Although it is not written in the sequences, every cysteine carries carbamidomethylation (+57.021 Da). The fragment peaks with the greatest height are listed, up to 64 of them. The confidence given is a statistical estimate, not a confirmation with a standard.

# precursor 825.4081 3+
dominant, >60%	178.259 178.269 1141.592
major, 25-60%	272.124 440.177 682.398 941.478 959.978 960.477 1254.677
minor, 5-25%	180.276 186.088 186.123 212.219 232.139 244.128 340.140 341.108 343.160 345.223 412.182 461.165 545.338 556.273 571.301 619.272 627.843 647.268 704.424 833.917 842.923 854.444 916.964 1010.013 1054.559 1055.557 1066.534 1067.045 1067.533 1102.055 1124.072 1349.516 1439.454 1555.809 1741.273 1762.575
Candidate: DGVANVSFEDSVISLSGDHSIIGR, probability 99%
Mods: none; Monoisotopic mass: 2473.2085 Da; Intensity explained: 62%; Cleavages seen: 14 of 23; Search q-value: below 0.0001; Protein match: Superoxide dismutase [Cu-Zn] (SOD1, A0A096NQK0); Position in protein: 93-116; Measured neutral mass: 2473.202 Da
Assigned peaks:
int AN	186.088
y(2)	232.139
a(3)	244.128
b(3)	272.124
b(4)	343.160
y(3)	345.223
b(5)-NH3	440.177
y(5)	545.338
b(6)	556.273
y(11)++	571.301
y(12)++	627.843
y(6)	682.398
y(16)-H2O++	833.917
y(16)++	842.923
y(8)	854.444
y(9)	941.478
y(18)++	959.978
y(18)++ 13C	960.477
y(10)	1054.559
y(10) 13C	1055.557
y(20)++	1066.534
y(20)++ 13C	1067.045
y(21)++	1102.055
y(11)	1141.592
y(12)	1254.677
y(15)	1555.809

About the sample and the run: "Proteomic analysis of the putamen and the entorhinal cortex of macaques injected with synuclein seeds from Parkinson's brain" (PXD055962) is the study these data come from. Recorded for this sample: organism: Papio (baboon). Digestion protease: trypsin. Note that the data were acquired on Orbitrap Fusion Lumos with HCD fragmentation.